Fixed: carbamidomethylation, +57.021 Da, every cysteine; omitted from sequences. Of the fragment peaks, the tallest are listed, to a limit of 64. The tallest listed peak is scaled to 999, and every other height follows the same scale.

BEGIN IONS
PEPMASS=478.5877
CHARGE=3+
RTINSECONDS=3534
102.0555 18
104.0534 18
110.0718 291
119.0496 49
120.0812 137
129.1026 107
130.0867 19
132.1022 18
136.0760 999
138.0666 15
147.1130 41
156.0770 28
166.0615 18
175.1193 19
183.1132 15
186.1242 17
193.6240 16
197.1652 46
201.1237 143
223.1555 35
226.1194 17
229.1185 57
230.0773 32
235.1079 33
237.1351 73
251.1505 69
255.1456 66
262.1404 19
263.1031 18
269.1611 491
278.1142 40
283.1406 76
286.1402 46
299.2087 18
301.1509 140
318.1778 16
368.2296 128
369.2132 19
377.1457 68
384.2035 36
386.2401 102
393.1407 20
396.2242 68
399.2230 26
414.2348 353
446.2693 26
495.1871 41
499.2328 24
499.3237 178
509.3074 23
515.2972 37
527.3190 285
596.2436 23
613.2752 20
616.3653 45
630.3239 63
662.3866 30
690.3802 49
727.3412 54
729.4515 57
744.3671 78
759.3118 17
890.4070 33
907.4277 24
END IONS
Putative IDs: {"KGDILYNDFVHL": "99%"}
Mods: none
Molecular formula: C67H100N16O19
Monoisotopic mass: 1432.7351 Da
Error: +4.3 ppm
Backbone bonds with an ion: 10 of 11
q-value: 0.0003
Cleavage: one end was not made by the enzyme
Stretches of unproven order: K1-G2
Peak labels: {"110.0718": "imm. H", "120.0812": "imm. F", "132.1022": "y1", "136.0760": "imm. Y", "186.1242": "b2", "201.1237": "internal DI-CO", "229.1185": "internal DI", "230.0773": "internal ND", "235.1079": "internal DF-CO", "237.1351": "internal VH", "251.1505": "y2-H2O", "263.1031": "internal DF", "269.1611": "y2", "278.1142": "internal YN", "283.1406": "b3-H2O", "286.1402": "internal GDI", "301.1509": "b3", "368.2296": "y3", "377.1457": "internal NDF", "384.2035": "internal FVH", "386.2401": "a4", "393.1407": "internal YND", "396.2242": "b4-H2O", "399.2230": "internal GDIL", "414.2348": "b4", "499.2328": "internal DFVH", "499.3237": "a5", "509.3074": "b5-H2O", "515.2972": "y4", "527.3190": "b5", "630.3239": "y5", "662.3866": "a6", "690.3802": "b6", "727.3412": "y6-NH3", "744.3671": "y6", "890.4070": "y7-NH3", "907.4277": "y7"}

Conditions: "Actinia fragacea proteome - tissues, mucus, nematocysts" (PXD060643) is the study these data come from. Sample organism: Actinia fragacea. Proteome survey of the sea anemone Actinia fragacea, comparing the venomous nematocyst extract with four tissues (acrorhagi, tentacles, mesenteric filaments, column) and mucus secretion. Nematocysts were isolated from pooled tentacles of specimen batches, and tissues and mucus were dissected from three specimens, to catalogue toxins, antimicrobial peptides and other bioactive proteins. Recorded for this sample: extract: SDT buffer protein extract, trypsin digest. The protein sample was treated with trypsin for digestion. The measurements used Q Exactive HF as the mass spectrometer and HCD for fragmentation.